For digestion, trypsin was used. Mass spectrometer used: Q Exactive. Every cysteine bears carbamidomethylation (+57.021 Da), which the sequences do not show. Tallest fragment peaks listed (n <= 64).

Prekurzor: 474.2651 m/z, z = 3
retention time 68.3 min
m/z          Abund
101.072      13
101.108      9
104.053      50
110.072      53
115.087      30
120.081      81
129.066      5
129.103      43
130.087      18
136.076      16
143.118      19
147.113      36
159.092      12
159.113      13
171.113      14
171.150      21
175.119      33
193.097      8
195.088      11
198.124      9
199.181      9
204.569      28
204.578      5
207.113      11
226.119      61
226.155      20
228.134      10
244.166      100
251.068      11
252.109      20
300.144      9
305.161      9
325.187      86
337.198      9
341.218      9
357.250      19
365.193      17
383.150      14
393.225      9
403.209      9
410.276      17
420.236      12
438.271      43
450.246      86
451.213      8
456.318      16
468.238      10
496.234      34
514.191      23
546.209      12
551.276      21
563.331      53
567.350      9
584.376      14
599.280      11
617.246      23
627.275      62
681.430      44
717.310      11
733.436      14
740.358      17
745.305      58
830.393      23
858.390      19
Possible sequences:
#1 LGGHMMIPQVLPK (very high, 99%)
Mods: none | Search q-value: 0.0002 | Precursor neutral mass: 1419.773 Da
What each peak is: 147.113 y1; 244.166 y2; 357.250 y3; 456.318 y4; 584.376 y5; 681.430 y6; 341.218 y6^2; 171.113 b2; 228.134 b3; 365.193 b4; 496.234 b5; 627.275 b6; 740.358 b7; 129.103 y1-18; 130.087 y1-17; 226.155 y2-18; 567.350 y5-17; 143.118 a2; 337.198 a4; 468.238 a5; 599.280 a6; 252.109 GGH internal; 325.187 PQV internal; 383.150 GGHM internal; 438.271 IPQV internal; 101.072 immonium Q; 101.108 immonium K; 104.053 immonium M; 110.072 immonium H